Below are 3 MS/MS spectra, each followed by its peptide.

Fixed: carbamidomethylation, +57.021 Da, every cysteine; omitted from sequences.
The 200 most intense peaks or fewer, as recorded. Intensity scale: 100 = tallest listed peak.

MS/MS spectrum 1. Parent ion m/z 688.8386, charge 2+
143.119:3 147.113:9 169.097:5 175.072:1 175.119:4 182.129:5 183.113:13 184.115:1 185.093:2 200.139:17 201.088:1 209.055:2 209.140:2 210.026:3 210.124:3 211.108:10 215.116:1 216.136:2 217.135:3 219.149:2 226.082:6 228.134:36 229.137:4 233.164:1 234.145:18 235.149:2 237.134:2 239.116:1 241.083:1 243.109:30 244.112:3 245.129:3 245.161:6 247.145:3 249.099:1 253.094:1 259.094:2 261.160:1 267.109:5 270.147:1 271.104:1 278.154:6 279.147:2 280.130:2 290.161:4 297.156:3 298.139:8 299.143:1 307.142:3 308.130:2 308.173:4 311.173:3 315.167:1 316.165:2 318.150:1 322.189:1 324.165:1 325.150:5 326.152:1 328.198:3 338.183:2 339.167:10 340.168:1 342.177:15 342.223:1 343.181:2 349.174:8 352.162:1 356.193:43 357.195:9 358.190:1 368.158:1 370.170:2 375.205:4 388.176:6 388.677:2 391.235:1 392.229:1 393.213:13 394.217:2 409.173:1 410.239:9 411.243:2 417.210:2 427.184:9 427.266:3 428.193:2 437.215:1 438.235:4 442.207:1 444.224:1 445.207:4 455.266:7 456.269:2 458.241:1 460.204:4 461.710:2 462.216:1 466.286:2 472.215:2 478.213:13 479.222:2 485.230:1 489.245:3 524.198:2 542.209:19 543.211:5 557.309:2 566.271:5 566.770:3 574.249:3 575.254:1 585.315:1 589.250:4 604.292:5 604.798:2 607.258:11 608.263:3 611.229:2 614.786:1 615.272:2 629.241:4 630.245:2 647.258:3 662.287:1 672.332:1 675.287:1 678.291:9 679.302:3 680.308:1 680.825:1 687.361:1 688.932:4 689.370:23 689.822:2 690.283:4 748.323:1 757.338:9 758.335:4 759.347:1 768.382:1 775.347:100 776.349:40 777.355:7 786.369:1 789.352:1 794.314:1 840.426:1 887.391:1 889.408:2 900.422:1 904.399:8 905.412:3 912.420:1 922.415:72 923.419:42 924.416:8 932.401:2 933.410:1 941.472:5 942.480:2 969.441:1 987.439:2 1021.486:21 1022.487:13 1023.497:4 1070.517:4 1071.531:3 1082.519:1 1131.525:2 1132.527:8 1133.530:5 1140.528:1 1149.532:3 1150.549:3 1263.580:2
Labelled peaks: y1 at 147.11; y2 at 234.15; y3 at 349.17; y4 at 478.21; y5 at 607.26; y6 at 678.29; y7 at 775.35; y7²⁺ at 388.18; y8 at 922.42; y8²⁺ at 461.71; y9 at 1021.49; y10 at 1149.53; y11 at 1263.58; b2 at 228.13; b3 at 356.19; b4 at 455.27; y2-H2O at 216.14; y4-H2O at 460.20; y5-H2O at 589.25; y7-H2O at 757.34; y8-H2O at 904.40; y10-H2O at 1131.53; y10-NH3 at 1132.53; y10-H2O²⁺ at 566.27; b2-H2O at 210.12; b2-NH3 at 211.11; b3-H2O at 338.18; b3-NH3 at 339.17; b4-NH3 at 438.24; a2 at 200.14; a3 at 328.20; a4 at 427.27; PA internal at 169.10; AE internal at 201.09; NQ-CO internal at 215.12; FP-CO internal at 217.14; VF-CO internal at 219.15; EE-H2O internal at 241.08; NQ internal at 243.11; FP internal at 245.13; VF internal at 247.15; EE internal at 259.09; PAE-H2O internal at 280.13; PAE internal at 298.14; FPA internal at 316.17; NQV internal at 342.18; QVF internal at 375.21; PAEE internal at 427.18; FPAE internal at 445.21; NQVF internal at 489.25; PAEED internal at 542.21; PAEEDS internal at 629.24; b2 iso1 at 229.14; y2 iso1 at 235.15; NQ internal iso1 at 244.11; PAE internal iso1 at 299.14; b3-NH3 iso1 at 340.17; NQV internal iso1 at 343.18; b3 iso1 at 357.20; y7²⁺ iso1 at 388.68; b4 iso1 at 456.27; y8²⁺ iso1 at 462.22; PAEED internal iso1 at 543.21; y10-H2O²⁺ iso1 at 566.77; y5 iso1 at 608.26; PAEEDS internal iso1 at 630.25; y7-H2O iso1 at 758.34; y7 iso1 at 776.35; y7 iso2 at 777.36; y8 iso1 at 923.42; y8 iso2 at 924.42; y9 iso1 at 1022.49; y9 iso2 at 1023.50; y10-NH3 iso1 at 1133.53
Assignment: INQVFPAEEDSK (0.99)
Bonds covered: 11 of 11
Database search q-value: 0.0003
Precursor neutral mass: 1375.663 Da
Peptide ends: one end was not made by the enzyme

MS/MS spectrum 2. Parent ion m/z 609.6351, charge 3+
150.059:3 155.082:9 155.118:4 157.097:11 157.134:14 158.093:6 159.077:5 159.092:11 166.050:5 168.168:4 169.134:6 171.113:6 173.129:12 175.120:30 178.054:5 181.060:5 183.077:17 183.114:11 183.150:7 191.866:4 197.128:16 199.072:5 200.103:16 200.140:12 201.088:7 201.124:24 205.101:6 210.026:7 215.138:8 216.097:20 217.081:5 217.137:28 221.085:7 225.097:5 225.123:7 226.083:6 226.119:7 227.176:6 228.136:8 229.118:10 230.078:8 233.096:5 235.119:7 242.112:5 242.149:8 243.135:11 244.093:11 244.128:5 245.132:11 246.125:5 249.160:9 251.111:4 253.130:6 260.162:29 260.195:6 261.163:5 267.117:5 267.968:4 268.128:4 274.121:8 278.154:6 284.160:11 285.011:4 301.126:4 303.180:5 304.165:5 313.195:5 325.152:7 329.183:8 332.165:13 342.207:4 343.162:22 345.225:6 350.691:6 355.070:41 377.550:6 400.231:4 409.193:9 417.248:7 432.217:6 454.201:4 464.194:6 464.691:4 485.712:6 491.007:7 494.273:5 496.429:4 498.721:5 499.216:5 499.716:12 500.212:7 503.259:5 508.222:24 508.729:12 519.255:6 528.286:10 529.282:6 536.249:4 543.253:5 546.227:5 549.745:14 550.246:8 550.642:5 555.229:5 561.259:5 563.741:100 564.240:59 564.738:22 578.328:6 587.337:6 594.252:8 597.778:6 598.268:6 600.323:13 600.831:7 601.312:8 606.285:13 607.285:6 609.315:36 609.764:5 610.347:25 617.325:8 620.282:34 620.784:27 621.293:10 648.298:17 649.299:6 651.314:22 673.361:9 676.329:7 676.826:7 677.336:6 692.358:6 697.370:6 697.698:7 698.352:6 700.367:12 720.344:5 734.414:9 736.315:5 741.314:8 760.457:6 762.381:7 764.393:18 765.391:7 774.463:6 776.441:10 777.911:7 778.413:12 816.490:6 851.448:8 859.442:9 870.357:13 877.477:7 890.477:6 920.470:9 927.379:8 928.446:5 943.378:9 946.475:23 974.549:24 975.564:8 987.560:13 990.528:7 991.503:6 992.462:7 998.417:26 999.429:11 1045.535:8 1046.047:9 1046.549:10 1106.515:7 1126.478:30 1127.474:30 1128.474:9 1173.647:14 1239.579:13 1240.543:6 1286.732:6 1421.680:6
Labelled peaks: y2 at 260.16; y13³⁺ at 503.26; b2 at 233.10; b5 at 594.25; b6 at 741.31; b7 at 870.36; b8 at 927.38; b8²⁺ at 464.19; b9 at 998.42; b9²⁺ at 499.72; b10 at 1126.48; b10²⁺ at 563.74; b11²⁺ at 620.28; b12²⁺ at 676.83; b13²⁺ at 720.34; y2-H2O at 242.15; y2-NH3 at 243.14; b10-NH3²⁺ at 555.23; b13-H2O at 1421.68; a2 at 205.10; LSQ internal at 329.18; y2 iso1 at 261.16; b10²⁺ iso1 at 564.24; b10²⁺ iso2 at 564.74; b11²⁺ iso1 at 620.78; b10 iso1 at 1127.47; b10 iso2 at 1128.47
Assignment: MTSHHFEGAQILSQLQ (0.99)
Bonds covered: 12 of 15
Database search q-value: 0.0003
Precursor neutral mass: 1825.883 Da
Peptide ends: one end was not made by the enzyme

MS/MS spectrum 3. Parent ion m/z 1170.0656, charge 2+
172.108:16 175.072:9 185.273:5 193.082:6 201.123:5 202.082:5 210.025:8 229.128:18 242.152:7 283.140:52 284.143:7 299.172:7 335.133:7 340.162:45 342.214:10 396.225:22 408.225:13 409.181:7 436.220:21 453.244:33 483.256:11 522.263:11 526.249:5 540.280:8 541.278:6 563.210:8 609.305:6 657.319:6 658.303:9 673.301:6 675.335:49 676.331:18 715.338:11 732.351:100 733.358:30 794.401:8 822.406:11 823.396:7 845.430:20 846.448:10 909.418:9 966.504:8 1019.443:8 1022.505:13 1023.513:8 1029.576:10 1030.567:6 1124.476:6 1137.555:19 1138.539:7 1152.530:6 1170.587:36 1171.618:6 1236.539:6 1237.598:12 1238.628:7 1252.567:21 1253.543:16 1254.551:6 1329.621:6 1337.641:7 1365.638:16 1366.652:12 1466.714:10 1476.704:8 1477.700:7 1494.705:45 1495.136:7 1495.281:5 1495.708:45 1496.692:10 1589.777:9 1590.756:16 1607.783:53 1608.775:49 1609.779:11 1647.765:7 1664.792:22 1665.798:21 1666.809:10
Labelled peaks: y2 at 193.08; y7 at 675.34; y8 at 732.35; y9 at 845.43; b7 at 822.41; b8 at 909.42; b9 at 1022.51; b10 at 1137.56; b11 at 1252.57; b12 at 1365.64; b13 at 1494.71; b14 at 1607.78; b15 at 1664.79; y2-H2O at 175.07; y7-H2O at 657.32; y7-NH3 at 658.30; y8-NH3 at 715.34; b13-H2O at 1476.70; b14-H2O at 1589.78; b14-NH3 at 1590.76; b15-NH3 at 1647.77; a7 at 794.40; IS internal at 201.12; NS internal at 202.08; PGQ internal at 283.14; GQL internal at 299.17; GPGQ internal at 340.16; PGQL internal at 396.23; PGQLS internal at 483.26; PGQ internal iso1 at 284.14; y8 iso1 at 733.36; b9 iso1 at 1023.51; b12 iso1 at 1366.65; b13-H2O iso1 at 1477.70; b13 iso1 at 1495.71; b14 iso1 at 1608.78; b14 iso2 at 1609.78; b15 iso1 at 1665.80; b15 iso2 at 1666.81
Assignment: KISENSYSLDDLEIGPGQLSSS (0.90)
Bonds covered: 10 of 21
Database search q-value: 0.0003
Precursor neutral mass: 2338.117 Da
Peptide ends: one end was not made by the enzyme

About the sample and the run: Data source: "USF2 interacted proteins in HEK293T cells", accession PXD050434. Organism: Homo sapiens. GFP-USF2 overexpressed in HEK293T; GFP-Trap magnetic bead pull-down; eluates purified and analysed by LC-MS/MS on an Orbitrap Exploris 240. Recorded for this sample: strain: HEK293T; material: cells; genotype: overexpression of GFP-USF2; treatment: GFP-Trap pull-down (bait GFP-USF2); extract: GFP-Trap eluate. enzyme=trypsin. The peptide ions were fragmented by HCD; the mass spectrometer was Orbitrap Exploris 240.